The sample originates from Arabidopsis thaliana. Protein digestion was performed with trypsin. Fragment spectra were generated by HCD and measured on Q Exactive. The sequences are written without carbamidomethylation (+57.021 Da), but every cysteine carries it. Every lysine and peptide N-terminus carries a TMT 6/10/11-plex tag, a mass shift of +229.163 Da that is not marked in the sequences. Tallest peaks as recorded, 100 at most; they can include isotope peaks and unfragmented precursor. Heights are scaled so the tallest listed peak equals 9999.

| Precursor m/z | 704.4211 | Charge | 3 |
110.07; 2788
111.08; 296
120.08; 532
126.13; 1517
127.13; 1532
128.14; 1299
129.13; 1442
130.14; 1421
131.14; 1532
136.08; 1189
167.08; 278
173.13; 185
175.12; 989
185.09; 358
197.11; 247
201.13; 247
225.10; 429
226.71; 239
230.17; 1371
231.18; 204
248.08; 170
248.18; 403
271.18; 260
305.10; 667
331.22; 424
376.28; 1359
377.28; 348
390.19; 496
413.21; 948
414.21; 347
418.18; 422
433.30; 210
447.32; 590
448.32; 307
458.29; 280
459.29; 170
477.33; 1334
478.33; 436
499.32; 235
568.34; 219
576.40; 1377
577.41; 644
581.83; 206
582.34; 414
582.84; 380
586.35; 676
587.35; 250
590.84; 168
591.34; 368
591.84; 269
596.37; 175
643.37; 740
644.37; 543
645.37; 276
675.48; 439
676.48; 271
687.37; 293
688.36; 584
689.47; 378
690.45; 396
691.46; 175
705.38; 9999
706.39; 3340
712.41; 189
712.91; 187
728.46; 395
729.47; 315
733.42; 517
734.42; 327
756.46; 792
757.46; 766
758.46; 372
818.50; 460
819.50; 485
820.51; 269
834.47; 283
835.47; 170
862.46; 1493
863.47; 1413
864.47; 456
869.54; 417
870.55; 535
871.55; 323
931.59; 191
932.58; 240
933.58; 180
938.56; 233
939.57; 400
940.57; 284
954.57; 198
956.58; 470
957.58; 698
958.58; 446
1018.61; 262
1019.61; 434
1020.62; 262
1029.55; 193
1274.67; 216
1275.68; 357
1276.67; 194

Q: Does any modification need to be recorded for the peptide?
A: No, none.

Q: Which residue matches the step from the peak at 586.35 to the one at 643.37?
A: The gap comes to 57.02. The residue that fits is glycine (G), residue mass 57.02.

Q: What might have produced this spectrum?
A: {"LDAGGILSHSIELEAK": "99%"}

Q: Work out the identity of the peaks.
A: Imm-H at 110.07, Imm-H 13C at 111.08, reporter at 126.13, reporter at 127.13, reporter at 128.14, reporter at 129.13, reporter at 130.14, reporter at 131.14, whole tag at 230.17, whole tag 13C at 231.18, y1 at 376.28, y1 13C at 377.28, y2 at 447.32, y2 13C at 448.32, b2 at 458.29, b2 13C at 459.29, b4-18 at 568.34, b10-18^2 at 581.83, b4 at 586.35, b4 13C at 587.35, b10^2 at 590.84, b5 at 643.37, b5 13C at 644.37, b5 13C2 at 645.37, a6 at 728.46, a6 13C at 729.47, b6 at 756.46, b6 13C at 757.46, b6 13C2 at 758.46, y5 at 818.50, y5 13C at 819.50, y5 13C2 at 820.51, b7 at 869.54, y6 at 931.59, b8-18 at 938.56, b8 at 956.58, y7 at 1018.61
Probable second peptide in the scan: TPASFEPSIDYVVTK, charge 3, m/z 704.74; its peaks: y2 at 477.33, b3 at 499.32, y3 at 576.40, y4 at 675.48, b5 at 733.42, b6 at 862.46, b10 at 1274.67